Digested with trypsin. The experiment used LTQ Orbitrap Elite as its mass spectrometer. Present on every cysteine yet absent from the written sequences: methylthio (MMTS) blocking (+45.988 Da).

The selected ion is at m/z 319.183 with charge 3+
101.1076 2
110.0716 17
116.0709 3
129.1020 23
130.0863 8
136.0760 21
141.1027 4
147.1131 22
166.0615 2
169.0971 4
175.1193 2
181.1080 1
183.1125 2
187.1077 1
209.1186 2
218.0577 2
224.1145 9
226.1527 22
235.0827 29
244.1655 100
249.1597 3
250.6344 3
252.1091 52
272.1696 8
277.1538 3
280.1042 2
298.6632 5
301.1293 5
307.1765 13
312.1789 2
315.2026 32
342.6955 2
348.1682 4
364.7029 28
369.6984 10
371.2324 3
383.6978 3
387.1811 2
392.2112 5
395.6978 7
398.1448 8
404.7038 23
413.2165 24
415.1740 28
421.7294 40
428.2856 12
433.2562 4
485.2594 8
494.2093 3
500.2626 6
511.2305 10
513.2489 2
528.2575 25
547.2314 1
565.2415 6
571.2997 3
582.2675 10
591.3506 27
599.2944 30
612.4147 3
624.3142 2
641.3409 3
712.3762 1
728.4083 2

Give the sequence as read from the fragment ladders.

Neutral mass 954.527 Da (precursor m/z 319.183, 3+).

y ions, from the C-terminus, starting at water plus a proton (19.018):
y1 147.1131: +128.0953 = K
y2 244.1655: +97.0524 = P
y3 315.2026: +71.0371 = A
y4 428.2856: +113.0830 = L/I
y5 591.3506: +163.0650 = Y
y6 728.4083: +137.0577 = H
Last y -> MH+ (whole peptide): 227.13 = a gap (could be A + R, or L/I + N, or Q + V, in either order)

Stepping through the b ions from the N-terminus, beginning from a proton (1.007):
b(n) 528.2575: +527.2502 = a stretch of undetermined residues
b(n) 641.3409: +113.0834 = L/I
b(n) 712.3762: +71.0353 = A
Spacing between the final b ion and MH+ minus water: 225.15 = a gap (could be K + P, in either order)

These steps get as far as <227.13>HYLAPK, leaving the gaps open. L is written for L/I.

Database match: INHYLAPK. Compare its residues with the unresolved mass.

The gap of 227.13 is IN, calculated 227.127.
Peptide mass: 954.529 Da (calculated).

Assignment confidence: firm, 99%
Peak assignments: 147.11 [y1 +K]; 244.17 [y2 +P]; 315.20 [y3 +A]; 428.29 [y4 +L]; 591.35 [y5 +Y]; 728.41 [y6 +H]; 421.73 [y7 2+ +N]; 528.26 [b4]; 641.34 [b5 +L]; 712.38 [b6 +A]; 129.10 [y1-H2O]; 130.09 [y1-NH3]; 226.15 [y2-H2O]; 413.22 [y7-NH3 2+]; 348.17 [b3-NH3]; 511.23 [b4-NH3]; 624.31 [b5-NH3]; 500.26 [a4]; 141.10 [int(AP-CO)]; 169.10 [int(AP)]; 224.11 [int(NH-CO)]; 249.16 [int(YL-CO)]; 252.11 [int(NH)]; 277.15 [int(YL)]; 301.13 [int(HY)]; 415.17 [int(NHY)]; 101.11 [K immonium]; 110.07 [H immonium]; 136.08 [Y immonium]